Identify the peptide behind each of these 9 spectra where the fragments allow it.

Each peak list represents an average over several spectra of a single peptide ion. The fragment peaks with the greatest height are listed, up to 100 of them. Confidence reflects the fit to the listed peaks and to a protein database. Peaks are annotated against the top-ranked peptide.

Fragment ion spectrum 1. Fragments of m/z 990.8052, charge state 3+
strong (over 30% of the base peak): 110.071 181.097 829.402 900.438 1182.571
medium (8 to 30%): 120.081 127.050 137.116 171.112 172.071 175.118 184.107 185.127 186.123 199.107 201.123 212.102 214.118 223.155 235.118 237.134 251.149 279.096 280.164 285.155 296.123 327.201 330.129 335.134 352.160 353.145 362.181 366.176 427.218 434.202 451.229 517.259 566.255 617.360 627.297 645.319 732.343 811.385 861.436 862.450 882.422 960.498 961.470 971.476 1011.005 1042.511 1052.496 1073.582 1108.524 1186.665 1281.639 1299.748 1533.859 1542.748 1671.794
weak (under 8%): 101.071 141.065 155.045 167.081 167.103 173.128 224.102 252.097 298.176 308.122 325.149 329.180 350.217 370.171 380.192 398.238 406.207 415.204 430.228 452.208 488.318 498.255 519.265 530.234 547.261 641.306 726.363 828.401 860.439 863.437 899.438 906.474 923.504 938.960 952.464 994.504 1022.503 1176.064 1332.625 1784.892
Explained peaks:
110.071  immonium H
120.081  immonium F
155.045  b2-17
172.071  b2
252.097  b3-17
547.261  y5-17
726.363  b7
Rank 1: GNPT[+57.0215]VEAEVHLEGGFVGMAAAPSGASTGSR[+57.0215]
Estimated probability: 0.60
Not ruled out: HDIEGNRLFYLISEDM[+15.9949]TEPYEARR, 0.15
More than one sequence is compatible with the scan.

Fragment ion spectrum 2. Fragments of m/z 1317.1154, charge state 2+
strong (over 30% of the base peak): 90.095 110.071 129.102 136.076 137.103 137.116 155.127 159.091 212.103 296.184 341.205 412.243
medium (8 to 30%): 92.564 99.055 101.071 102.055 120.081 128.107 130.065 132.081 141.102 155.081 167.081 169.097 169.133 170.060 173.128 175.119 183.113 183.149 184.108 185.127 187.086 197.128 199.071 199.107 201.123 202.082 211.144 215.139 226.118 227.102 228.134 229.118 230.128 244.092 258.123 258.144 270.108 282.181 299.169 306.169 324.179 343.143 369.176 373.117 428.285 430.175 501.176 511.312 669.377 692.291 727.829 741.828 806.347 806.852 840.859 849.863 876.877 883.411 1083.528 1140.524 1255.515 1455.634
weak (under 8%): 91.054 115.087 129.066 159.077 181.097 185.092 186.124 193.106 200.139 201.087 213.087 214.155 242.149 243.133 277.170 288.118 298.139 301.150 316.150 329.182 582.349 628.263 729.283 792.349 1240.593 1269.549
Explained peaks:
101.071  immonium Q
102.055  immonium E
129.102  a1
159.091  immonium W
258.144  b2
Rank 1: [+57.0215]-VTPNM[+57.0215]STWR[+57.0215]PCDQVES[+57.0215]AVAWK
Estimated probability: 0.20
Not ruled out: VTPNM[+57.0215]STWR[+57.0215]PCDQVE[+57.0215]S[+57.0215]AVAWK, 0.15; VTPNM[+57.0215]STWR[+57.0215]PCD[+57.0215]QVES[+57.0215]AVAWK, 0.15
Same sequence; the site is what is uncertain.

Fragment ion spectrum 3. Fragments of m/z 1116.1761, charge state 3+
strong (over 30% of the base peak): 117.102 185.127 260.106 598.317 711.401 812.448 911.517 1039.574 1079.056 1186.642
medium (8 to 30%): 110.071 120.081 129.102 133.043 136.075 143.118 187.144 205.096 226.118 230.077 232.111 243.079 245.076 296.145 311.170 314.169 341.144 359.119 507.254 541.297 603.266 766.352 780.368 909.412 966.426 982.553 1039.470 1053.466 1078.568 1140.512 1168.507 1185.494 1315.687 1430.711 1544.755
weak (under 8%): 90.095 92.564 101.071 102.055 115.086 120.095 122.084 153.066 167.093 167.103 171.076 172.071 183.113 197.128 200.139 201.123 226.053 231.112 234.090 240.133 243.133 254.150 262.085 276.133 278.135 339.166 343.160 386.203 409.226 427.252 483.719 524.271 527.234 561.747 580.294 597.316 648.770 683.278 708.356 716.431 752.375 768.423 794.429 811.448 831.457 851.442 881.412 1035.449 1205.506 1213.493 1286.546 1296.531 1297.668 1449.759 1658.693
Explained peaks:
101.071  immonium Q
102.055  immonium E
120.081  immonium F
133.043  immonium C(cam)
524.271  y3-18
648.770  b11-17^2
794.429  b7-18
1296.531  b11-17
1430.711  y12
Rank 1: VCPQDRLC[+125.0477]EGSC[+57.0215]TLNDEFGAVTIGNIER[+125.0477]
Estimated probability: 0.60

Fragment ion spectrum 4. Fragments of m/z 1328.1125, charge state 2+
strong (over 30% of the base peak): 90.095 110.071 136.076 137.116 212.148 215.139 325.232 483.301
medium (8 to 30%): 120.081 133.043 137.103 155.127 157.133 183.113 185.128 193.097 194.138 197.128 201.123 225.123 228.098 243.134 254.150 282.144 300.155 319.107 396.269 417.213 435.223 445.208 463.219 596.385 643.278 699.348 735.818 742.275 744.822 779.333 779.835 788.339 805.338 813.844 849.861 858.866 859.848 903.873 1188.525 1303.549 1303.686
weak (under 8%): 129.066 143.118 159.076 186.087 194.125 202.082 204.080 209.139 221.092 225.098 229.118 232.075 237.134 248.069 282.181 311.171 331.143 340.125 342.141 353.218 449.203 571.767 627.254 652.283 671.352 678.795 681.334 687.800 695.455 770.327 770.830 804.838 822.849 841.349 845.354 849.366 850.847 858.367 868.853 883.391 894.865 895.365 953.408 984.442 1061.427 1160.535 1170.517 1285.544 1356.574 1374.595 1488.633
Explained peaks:
110.071  immonium H
120.081  immonium F
133.043  immonium C(cam)
136.076  immonium Y
215.139  a2
225.123  b2-18
243.134  b2
282.144  b3-18
300.155  b3
435.223  a4
445.208  b4-18
463.219  b4
671.352  a6
681.334  b6-18
699.348  b6
Rank 1: EIGYVHS[+57.0215]DM[+57.0215]GFDANSC[+57.0215]AVLSAIGK
Estimated probability: 0.55

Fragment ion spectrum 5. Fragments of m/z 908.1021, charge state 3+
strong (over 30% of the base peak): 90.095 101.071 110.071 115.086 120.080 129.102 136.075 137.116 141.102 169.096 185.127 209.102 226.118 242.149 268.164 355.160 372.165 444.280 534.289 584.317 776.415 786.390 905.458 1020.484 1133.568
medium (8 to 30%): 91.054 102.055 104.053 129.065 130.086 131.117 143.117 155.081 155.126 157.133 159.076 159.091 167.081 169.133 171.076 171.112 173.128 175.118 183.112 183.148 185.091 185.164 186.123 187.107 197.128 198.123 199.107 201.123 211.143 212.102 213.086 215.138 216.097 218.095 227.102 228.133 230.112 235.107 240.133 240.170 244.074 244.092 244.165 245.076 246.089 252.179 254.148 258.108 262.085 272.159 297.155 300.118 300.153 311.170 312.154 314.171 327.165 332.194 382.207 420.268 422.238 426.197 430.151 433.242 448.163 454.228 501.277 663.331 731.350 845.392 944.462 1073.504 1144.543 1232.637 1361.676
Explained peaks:
102.055  immonium E
104.053  immonium M
110.071  immonium H
120.080  immonium F
136.075  immonium Y
159.076  y1-17
209.102  b2
300.153  int. VEA
372.165  b3
584.317  b5
731.350  b6
845.392  b7
944.462  b8
1073.504  b9
1144.543  b10
Rank 1: AHYVLM[+15.9949]NVEAPQ[+0.9840]EVIDELETTFR[+0.9840]
Estimated probability: 0.90
PTMs: oxidation on M6, deamidation on Q12 and citrullination on R23; Theoretical neutral mass: 2721.2844 Da; Cleavages seen: 8 of 22

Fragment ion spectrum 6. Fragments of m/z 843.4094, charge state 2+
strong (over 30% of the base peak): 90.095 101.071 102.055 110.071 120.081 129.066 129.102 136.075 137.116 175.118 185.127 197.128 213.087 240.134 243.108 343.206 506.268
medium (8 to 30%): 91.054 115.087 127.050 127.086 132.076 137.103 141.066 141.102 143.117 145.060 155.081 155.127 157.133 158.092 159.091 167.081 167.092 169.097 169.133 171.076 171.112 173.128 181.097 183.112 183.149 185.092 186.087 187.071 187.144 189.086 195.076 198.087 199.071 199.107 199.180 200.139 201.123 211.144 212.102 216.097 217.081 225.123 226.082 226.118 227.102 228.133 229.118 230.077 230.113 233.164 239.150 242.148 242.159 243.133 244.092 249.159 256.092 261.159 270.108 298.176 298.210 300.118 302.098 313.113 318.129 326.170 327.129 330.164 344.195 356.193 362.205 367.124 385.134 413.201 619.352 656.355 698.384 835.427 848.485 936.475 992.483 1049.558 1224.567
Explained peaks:
101.071  a2
102.055  immonium E
129.066  b2
136.075  immonium Y
216.097  a3
226.082  b3-18
244.092  b3
Rank 1: AGN[+0.9840]GETILTSELYTSK[+0.9840]
Estimated probability: 0.60

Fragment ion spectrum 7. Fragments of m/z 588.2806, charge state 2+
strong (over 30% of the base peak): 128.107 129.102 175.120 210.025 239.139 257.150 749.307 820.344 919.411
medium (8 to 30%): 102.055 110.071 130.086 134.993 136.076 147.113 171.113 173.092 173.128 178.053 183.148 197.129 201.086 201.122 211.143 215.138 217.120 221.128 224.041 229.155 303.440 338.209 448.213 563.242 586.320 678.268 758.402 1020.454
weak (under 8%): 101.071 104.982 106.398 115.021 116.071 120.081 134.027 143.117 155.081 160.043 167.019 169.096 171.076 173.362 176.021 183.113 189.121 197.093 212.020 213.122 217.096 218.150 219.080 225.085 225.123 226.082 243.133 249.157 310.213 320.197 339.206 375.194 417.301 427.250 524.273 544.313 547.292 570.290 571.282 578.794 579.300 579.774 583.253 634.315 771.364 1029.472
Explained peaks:
102.055  immonium E
128.107  a1
143.117  int. VA-28
171.113  int. VA
173.128  int. TV-28
175.120  y1
183.113  int. TV-18
201.122  int. TV
229.155  a2
239.139  b2-18
257.150  b2
338.209  b3-18
339.206  b3-18 13C
427.250  b4
448.213  y4
563.242  y5
579.774  p-17^2
678.268  y6
749.307  y7
820.344  y8
919.411  y9
1020.454  y10
Rank 1: [+42.0106]-LTVAADDGSER
Estimated probability: 0.99
PTMs: acetylation on the N-terminus; Theoretical neutral mass: 1174.5466 Da; Cleavages seen: 8 of 10

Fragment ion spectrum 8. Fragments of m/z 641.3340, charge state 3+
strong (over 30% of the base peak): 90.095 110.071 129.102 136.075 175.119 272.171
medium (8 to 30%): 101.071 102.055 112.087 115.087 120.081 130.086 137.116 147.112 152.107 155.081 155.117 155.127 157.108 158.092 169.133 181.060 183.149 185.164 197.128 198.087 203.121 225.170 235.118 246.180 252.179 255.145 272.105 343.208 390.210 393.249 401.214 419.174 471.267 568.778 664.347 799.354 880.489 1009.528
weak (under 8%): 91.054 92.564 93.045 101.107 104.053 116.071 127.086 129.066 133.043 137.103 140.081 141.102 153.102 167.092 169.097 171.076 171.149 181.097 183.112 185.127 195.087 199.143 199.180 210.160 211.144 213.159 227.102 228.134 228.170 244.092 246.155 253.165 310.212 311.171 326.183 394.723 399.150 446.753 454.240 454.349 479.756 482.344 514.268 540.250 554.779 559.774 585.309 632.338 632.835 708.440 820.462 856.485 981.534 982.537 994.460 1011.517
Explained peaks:
101.107  a1
104.053  immonium M
120.081  immonium F
129.102  y1-18
130.086  y1-17
147.112  y1
155.117  b3-18^2
197.128  y3^2
210.160  b2-18
211.144  b2-17
228.170  b2
246.180  y2
310.212  b3-17
393.249  y3
664.347  y5
994.460  y8
Rank 1: KVVMTGPSKDNTPM[+43.0058]FVK
Estimated probability: 0.90
PTMs: carbamylation on M14; Theoretical neutral mass: 1920.9801 Da; Cleavages seen: 6 of 16

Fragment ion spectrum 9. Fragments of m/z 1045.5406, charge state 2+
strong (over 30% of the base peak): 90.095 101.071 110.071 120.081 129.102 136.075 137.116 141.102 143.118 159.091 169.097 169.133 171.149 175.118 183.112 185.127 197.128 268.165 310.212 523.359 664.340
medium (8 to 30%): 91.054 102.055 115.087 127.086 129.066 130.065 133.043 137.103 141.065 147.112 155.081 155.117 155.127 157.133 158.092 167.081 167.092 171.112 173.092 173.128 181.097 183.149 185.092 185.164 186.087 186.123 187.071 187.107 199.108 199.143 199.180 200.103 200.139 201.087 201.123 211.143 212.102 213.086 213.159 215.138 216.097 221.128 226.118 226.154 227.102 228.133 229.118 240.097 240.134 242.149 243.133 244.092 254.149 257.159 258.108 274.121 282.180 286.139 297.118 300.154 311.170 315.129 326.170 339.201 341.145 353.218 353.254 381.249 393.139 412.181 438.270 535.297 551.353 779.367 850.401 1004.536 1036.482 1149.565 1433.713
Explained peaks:
102.055  immonium E
120.081  immonium F
158.092  y1-17
159.091  immonium W
175.118  y1
213.159  a2
257.159  y2-17
535.297  y5
664.340  y6
779.367  y7
850.401  y8
1036.482  y9
1149.565  y10
1433.713  y13
Rank 1: [+42.0106]-VVVM[+15.9949]GLGNLLWADEGFGVR
Estimated probability: 0.90
PTMs: acetylation on the N-terminus and oxidation on M4; Theoretical neutral mass: 2089.0666 Da; Cleavages seen: 8 of 18

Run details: Taxonomy: Escherichia coli. The technique used to fragment the peptides was HCD.